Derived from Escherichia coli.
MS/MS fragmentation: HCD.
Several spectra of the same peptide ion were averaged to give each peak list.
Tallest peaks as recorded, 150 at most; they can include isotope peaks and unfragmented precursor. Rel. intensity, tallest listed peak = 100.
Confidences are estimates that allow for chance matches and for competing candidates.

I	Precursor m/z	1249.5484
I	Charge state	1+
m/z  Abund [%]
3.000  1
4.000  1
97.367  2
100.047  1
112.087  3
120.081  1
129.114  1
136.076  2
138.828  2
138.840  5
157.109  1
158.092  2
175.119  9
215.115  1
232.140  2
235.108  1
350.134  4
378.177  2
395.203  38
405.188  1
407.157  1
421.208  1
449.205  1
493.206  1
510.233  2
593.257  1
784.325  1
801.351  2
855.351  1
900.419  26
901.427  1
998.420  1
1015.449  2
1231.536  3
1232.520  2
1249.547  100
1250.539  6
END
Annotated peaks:
imm. R-NH3 112.087
imm. F 120.081
imm. R 129.114
imm. Y 136.076
y1-H2O 157.109
y1 175.119
y2 232.140
b2 235.108
b3 350.134
y3 395.203
int. GSFD 407.157
a4 421.208
b4 449.205
y4 510.233
b6 593.257
y7-NH3 784.325
y7 801.351
b8 855.351
y8 900.419
y8 13C 901.427
y9-NH3 998.420
y9 1015.449
prec-H2O 1231.536
prec-NH3 1232.520
prec 1249.547
prec 13C 1250.539
Matches:
- YADVGSFDYGR [99%]
PTMs: none | Chemical formula: C56H76N14O19 | Monoisotopic mass: 1248.5411 Da | Backbone bonds with an ion: 8 of 10 | From protein: Outer membrane porin F (ompF, P02931) | Residues whose order the peaks leave open: Y1-A2, G5-S6